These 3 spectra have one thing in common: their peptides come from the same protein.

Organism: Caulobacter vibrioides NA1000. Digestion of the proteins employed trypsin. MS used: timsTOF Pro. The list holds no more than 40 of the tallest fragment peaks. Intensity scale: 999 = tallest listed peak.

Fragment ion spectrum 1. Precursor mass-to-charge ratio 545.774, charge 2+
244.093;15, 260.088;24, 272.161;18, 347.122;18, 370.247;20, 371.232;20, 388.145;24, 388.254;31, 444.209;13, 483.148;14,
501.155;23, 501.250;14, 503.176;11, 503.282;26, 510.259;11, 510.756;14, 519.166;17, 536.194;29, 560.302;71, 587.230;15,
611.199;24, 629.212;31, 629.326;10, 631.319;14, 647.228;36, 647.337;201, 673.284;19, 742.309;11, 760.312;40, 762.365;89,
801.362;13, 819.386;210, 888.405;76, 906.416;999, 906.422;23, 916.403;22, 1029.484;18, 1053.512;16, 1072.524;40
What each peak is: DQ internal at 244.09, SGD internal at 260.09, b(3) at 272.16, SGDS internal at 347.12, y(3)-H2O at 370.25, y(3)-NH3 at 371.23, SGDQ internal at 388.15, y(3) at 388.25, b(5) at 444.21, y(10)-H2O^2 at 501.25, y(4) at 503.28, y(10)^2 at 510.26, y(5) at 560.30, y(6)-H2O at 629.33, y(6) at 647.34, y(7) at 762.37, y(8) at 819.39, y(9)-H2O at 888.41, y(9) at 906.42
Candidate peptides:
* AISGDSGDQLK [high, 99%]

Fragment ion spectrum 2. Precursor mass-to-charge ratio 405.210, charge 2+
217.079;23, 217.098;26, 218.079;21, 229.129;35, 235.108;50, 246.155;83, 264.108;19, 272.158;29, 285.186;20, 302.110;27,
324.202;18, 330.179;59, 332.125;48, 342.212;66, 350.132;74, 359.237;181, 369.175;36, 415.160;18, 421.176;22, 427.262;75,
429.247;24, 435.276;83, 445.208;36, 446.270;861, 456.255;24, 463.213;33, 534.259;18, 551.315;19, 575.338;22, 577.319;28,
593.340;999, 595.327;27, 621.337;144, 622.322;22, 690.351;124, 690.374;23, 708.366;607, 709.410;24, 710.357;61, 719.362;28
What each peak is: b(2) at 217.08, FS-H2O internal at 217.10, y(2)-NH3 at 229.13, FS internal at 235.11, y(2) at 246.16, SLA internal at 272.16, DFS-H2O internal at 332.13, y(3)-NH3 at 342.21, DFS internal at 350.13, y(3) at 359.24, y(4)-NH3 at 429.25, y(4) at 446.27, DFSL internal at 463.21, y(5)-H2O at 575.34, y(5) at 593.34, y(6)-H2O at 690.35, y(6) at 708.37
Candidate peptides:
* TDFSLAR [high, 99%]

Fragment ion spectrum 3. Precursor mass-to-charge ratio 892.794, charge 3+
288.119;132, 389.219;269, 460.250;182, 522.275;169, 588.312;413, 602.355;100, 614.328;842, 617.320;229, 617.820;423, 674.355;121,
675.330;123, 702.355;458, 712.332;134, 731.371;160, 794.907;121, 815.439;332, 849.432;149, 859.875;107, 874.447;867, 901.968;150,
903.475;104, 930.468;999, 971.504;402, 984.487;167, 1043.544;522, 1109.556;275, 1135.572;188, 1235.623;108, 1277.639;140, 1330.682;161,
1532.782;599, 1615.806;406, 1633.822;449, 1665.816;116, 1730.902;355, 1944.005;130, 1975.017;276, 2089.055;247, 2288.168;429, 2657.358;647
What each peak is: DAT internal at 288.12, y(3) at 389.22, y(4) at 460.25, y(9)^2 at 522.28, y(5) at 588.31, b(5) at 614.33, b(10)^2 at 617.32, y(6) at 702.36, b(12)^2 at 731.37, y(7) at 815.44, b(7) at 874.45, y(16)^2 at 901.97, y(8) at 930.47, b(8) at 971.50, y(9) at 1043.54, b(20)-H2O^2 at 1135.57, y(12) at 1330.68, b(13) at 1532.78, b(14)-H2O at 1615.81, b(14) at 1633.82, b(17) at 1975.02, b(18) at 2089.06, b(20) at 2288.17
Candidate peptides:
* SRQEIPYPYVLDATIDLNQADVR [high, 99%]

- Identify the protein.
  AMP nucleosidase (amn, A0A0H3C461).

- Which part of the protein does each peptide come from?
  SRQEIPYPYVLDATIDLNQADVR (114-136), TDFSLAR (179-185), AISGDSGDQLK (357-367).

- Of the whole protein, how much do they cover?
  The protein has 484 residues and they cover 41 of them (8%).